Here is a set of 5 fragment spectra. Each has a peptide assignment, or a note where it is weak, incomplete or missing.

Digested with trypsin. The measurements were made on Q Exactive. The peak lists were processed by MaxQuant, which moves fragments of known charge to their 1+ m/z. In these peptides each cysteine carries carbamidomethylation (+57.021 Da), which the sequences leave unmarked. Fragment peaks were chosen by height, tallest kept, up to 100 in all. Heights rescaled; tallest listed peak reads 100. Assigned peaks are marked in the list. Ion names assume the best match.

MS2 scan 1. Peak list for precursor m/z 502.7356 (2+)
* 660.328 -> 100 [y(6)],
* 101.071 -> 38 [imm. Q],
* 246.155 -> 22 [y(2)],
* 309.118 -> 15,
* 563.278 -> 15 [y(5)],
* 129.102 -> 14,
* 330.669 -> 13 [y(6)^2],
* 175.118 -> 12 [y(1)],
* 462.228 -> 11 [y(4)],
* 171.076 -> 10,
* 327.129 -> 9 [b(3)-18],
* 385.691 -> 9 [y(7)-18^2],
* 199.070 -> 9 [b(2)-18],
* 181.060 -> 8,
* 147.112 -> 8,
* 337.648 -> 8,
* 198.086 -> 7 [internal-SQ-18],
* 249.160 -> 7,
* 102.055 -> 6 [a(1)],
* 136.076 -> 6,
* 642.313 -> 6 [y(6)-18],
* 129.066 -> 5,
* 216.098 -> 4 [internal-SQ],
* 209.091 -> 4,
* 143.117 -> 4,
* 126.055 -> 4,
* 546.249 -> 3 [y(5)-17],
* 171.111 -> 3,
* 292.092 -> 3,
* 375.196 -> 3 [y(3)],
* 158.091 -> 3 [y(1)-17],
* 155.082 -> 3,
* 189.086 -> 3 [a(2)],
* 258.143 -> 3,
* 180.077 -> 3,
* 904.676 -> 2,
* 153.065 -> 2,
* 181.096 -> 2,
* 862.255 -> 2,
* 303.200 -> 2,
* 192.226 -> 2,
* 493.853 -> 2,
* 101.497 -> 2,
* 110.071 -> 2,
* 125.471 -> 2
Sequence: ESQPTSEAR
Est. probability: 98%

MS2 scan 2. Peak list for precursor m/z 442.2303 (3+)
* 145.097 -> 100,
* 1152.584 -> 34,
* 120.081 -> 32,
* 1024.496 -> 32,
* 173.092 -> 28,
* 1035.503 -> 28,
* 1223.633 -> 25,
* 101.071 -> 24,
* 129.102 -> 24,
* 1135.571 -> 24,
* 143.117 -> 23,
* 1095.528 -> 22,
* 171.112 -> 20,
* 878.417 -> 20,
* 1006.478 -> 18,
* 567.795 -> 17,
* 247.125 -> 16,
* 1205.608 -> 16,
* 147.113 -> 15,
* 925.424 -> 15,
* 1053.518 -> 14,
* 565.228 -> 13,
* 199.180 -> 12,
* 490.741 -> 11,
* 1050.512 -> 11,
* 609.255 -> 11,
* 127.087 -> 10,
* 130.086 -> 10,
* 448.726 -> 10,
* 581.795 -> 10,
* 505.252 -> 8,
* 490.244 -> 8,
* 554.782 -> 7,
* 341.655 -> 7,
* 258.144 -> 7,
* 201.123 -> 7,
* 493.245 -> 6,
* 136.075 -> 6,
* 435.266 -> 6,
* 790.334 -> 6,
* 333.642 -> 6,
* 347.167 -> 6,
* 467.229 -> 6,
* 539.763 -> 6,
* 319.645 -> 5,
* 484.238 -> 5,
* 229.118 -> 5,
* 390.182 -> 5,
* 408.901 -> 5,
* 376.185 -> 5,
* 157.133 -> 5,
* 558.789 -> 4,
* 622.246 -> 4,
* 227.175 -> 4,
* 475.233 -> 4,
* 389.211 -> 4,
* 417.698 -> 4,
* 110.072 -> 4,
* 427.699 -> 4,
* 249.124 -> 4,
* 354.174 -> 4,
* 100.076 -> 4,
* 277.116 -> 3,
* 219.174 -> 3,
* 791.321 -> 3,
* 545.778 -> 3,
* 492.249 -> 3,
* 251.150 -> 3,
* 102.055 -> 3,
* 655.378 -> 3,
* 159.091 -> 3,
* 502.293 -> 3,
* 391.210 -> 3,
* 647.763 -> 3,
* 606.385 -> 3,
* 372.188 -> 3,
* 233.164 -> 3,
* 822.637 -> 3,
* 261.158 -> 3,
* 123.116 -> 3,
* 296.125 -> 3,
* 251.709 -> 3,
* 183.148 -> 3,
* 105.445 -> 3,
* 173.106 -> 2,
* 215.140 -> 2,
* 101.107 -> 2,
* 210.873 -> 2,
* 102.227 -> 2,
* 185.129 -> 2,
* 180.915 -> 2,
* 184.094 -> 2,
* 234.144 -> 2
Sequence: unidentified

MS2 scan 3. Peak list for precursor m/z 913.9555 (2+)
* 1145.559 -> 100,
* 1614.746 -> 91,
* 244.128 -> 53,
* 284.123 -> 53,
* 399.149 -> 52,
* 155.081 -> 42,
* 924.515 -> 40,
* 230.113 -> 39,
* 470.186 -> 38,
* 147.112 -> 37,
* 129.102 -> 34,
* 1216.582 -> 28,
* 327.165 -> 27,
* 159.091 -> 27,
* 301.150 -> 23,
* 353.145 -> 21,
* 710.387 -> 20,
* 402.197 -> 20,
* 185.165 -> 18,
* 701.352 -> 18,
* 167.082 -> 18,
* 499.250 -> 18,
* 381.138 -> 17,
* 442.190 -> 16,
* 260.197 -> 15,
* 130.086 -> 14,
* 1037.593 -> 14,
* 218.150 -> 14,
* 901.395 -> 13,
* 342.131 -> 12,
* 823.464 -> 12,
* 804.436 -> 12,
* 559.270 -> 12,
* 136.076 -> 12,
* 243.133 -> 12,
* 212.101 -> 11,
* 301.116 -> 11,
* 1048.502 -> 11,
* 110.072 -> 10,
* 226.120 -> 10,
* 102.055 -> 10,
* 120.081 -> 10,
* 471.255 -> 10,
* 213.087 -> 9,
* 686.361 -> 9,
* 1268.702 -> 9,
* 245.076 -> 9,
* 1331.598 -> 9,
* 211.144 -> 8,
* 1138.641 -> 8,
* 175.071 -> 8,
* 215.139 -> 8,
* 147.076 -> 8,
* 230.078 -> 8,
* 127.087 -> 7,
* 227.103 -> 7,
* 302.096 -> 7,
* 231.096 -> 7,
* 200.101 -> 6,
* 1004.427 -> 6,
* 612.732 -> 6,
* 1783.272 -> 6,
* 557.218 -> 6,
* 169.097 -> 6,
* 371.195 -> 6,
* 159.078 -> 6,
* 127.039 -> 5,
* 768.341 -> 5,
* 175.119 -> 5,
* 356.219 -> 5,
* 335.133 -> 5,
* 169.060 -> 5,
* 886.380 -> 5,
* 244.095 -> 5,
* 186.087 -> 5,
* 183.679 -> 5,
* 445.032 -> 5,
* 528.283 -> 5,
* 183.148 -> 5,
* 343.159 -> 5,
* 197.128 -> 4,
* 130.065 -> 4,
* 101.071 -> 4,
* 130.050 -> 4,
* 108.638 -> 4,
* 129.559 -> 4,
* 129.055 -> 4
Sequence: unidentified

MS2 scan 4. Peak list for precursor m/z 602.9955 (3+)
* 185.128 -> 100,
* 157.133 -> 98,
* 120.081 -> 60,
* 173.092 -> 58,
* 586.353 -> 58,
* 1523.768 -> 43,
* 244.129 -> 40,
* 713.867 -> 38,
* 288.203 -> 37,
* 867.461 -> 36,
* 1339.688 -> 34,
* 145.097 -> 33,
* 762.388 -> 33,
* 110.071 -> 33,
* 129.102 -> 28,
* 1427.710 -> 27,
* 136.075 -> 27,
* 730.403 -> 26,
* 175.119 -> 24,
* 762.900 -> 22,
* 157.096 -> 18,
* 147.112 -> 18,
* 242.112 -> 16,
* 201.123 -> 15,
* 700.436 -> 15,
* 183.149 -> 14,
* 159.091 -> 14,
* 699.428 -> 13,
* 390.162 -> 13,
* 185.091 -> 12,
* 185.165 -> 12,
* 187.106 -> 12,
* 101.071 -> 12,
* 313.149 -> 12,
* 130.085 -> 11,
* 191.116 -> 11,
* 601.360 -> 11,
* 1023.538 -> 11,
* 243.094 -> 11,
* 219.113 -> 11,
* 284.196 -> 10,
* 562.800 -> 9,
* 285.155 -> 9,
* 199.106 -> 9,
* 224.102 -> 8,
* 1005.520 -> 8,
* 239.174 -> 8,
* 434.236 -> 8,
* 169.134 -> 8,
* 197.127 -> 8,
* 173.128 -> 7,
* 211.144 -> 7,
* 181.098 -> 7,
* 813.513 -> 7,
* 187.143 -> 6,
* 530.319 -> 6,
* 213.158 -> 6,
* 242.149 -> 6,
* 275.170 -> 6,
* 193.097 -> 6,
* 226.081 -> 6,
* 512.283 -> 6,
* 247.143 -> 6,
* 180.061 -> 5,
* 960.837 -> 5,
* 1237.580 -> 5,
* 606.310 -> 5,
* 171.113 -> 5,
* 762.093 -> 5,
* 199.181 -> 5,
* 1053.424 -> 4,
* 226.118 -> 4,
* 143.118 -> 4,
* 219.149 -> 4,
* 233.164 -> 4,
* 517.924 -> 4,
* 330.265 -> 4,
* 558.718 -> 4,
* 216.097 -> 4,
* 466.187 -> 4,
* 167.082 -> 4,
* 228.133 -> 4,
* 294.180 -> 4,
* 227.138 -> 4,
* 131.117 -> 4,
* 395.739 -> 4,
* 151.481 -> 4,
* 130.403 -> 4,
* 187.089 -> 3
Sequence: unknown

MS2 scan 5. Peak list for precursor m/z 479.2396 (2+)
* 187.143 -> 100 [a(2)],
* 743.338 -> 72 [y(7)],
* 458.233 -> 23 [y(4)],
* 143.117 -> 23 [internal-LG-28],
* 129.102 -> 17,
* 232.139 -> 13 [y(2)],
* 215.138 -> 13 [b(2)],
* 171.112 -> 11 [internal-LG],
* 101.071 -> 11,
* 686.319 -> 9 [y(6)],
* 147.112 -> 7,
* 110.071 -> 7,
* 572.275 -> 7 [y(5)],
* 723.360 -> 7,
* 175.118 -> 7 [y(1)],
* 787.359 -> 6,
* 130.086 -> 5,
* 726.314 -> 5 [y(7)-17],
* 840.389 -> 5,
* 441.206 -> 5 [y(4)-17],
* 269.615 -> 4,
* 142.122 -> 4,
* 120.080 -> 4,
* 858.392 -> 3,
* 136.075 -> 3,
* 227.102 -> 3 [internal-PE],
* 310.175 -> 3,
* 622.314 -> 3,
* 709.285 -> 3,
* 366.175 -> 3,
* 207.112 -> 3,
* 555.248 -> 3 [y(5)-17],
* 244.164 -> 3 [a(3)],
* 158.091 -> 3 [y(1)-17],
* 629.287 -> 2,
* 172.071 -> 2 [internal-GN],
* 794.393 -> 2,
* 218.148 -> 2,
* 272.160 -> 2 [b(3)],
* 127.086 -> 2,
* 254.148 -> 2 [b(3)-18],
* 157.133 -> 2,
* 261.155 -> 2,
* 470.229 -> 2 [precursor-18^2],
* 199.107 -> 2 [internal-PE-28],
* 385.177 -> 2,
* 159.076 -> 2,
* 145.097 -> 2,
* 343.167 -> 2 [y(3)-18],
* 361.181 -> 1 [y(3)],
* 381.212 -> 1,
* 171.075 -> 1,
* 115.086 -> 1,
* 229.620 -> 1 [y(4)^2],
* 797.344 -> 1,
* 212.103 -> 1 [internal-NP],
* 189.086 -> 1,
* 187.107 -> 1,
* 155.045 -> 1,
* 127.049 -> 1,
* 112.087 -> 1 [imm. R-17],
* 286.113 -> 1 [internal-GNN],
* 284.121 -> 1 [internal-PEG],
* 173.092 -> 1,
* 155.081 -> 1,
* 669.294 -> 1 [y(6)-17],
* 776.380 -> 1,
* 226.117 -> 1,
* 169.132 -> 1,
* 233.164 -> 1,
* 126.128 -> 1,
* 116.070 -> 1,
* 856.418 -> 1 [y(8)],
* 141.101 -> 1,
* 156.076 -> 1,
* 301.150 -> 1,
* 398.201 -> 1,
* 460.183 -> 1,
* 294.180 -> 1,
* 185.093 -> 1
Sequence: TLGNNPEGR
Est. probability: 99%